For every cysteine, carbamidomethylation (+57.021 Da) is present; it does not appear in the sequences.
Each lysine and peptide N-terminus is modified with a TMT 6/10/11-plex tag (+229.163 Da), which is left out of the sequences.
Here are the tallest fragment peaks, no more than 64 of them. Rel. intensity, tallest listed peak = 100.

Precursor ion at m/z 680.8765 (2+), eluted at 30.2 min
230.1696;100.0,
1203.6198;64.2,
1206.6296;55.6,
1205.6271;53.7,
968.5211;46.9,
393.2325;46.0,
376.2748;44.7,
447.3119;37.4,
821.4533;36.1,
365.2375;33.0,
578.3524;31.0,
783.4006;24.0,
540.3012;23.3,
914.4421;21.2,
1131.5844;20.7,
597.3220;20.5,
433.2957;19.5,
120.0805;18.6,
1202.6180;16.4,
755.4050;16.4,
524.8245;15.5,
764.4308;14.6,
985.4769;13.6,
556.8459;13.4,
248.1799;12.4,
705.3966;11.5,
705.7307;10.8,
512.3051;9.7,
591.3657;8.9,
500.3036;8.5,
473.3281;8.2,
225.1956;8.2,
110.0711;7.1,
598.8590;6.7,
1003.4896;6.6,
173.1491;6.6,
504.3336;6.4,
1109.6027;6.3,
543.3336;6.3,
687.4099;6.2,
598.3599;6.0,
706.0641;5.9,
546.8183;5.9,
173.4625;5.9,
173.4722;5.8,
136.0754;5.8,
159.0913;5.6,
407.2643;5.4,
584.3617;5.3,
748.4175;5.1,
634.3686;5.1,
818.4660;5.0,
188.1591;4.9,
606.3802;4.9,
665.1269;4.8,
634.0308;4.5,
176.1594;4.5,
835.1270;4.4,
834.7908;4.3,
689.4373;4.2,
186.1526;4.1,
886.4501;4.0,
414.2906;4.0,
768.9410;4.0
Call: YFGWMAK
Match probability: 0.99
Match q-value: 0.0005; Source protein: Alpha-aminoadipate reductase (CTHT_0055440, G0SC05); Position in protein: 224-230; Taxon: Chaetomium thermophilum; Residues the ladder does not order: none
Annotated peaks: immonium F = 120.0805, immonium Y = 136.0754, immonium W = 159.0913, tag ion = 230.1696, a1 = 365.2375, y1 = 376.2748, b1 = 393.2325, y2 = 447.3119, a2 = 512.3051, b2 = 540.3012, y3 = 578.3524, b3 = 597.3220, a4 = 755.4050, y4 = 764.4308, b4 = 783.4006, y5 = 821.4533, a5 = 886.4501, b5 = 914.4421, y6 = 968.5211, b6 = 985.4769

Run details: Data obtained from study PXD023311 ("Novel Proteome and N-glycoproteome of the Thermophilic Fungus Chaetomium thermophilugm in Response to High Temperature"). Source organism: Thermochaetoides thermophila. The protease used was trypsin. Acquisition: HCD on Q Exactive Plus.